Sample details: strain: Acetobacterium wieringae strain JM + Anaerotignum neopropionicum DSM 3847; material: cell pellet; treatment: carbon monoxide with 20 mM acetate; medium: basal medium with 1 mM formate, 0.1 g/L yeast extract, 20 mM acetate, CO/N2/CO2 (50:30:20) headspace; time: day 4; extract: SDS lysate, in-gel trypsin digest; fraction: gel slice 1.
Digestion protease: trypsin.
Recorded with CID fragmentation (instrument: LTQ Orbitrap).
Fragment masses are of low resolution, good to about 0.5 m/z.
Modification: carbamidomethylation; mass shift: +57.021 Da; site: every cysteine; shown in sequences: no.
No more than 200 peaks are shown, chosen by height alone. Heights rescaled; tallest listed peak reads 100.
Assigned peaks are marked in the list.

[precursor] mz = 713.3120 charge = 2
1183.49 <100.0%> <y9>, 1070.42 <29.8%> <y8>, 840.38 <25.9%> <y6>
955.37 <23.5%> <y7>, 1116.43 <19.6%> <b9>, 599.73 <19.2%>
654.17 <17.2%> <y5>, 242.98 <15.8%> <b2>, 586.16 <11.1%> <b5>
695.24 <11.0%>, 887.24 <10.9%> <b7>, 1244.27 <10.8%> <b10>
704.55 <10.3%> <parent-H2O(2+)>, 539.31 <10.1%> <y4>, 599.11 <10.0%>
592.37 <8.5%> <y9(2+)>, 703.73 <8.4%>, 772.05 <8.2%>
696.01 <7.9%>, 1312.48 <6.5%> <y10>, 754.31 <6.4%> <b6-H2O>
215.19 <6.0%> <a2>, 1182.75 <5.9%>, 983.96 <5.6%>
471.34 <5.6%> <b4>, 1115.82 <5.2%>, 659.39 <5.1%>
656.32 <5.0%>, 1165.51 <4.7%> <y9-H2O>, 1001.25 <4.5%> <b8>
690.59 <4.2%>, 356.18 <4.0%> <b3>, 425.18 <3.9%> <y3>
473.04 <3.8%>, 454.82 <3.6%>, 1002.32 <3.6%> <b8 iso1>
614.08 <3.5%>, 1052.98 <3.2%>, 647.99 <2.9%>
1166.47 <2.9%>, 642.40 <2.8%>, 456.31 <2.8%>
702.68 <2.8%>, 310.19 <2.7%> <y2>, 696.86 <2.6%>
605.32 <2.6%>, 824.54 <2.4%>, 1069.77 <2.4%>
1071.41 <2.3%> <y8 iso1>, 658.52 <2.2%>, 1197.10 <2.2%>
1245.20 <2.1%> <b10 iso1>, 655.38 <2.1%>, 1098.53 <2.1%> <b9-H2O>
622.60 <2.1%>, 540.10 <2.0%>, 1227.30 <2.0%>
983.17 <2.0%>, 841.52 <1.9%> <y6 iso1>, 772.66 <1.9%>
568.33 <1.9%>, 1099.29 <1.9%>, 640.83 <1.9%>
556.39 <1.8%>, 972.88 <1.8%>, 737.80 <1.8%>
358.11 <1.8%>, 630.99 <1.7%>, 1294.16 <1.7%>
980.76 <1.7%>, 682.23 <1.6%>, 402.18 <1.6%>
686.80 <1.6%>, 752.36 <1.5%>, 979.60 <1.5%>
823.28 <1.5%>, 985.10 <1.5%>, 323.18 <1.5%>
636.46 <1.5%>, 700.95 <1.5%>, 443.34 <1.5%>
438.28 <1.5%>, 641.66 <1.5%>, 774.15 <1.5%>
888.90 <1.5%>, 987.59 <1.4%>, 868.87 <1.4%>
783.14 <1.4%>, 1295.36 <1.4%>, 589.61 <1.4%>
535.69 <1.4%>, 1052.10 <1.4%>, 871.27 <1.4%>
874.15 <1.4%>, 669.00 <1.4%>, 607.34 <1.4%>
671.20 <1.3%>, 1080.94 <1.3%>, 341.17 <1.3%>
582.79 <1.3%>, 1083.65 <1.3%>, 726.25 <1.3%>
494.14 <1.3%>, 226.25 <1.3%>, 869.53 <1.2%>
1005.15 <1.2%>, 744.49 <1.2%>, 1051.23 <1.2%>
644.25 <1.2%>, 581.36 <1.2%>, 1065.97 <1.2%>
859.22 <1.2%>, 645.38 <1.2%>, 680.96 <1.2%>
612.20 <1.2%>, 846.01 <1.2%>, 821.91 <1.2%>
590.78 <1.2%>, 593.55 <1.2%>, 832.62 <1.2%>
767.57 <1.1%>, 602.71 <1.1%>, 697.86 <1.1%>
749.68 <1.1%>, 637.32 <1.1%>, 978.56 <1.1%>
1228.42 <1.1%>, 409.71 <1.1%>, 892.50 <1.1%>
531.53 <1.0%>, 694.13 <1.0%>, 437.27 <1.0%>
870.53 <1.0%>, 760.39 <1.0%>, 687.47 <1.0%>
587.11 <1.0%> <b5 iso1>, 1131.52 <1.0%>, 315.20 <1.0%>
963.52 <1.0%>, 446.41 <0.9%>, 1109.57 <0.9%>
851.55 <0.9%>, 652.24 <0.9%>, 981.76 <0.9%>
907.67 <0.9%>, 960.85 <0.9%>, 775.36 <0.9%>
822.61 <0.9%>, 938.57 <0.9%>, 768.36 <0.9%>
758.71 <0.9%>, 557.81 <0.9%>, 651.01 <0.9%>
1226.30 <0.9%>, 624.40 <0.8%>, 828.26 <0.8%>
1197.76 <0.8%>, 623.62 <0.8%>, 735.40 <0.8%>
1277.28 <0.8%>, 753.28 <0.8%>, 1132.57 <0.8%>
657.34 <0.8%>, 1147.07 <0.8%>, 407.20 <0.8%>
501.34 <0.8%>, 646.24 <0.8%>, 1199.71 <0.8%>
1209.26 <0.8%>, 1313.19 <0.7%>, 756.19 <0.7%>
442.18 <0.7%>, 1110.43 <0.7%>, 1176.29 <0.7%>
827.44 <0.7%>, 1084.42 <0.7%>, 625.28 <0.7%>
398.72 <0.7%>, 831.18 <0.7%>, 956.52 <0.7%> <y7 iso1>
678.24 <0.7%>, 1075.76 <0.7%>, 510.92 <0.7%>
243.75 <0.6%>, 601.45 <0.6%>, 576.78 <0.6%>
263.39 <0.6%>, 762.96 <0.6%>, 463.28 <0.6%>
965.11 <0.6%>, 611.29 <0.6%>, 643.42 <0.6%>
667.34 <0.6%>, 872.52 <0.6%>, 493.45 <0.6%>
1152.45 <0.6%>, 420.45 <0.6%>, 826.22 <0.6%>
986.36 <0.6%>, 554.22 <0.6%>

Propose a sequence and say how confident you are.
IELDDWDNDKY, probability 0.99

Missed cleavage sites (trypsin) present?
1 altogether: after K10.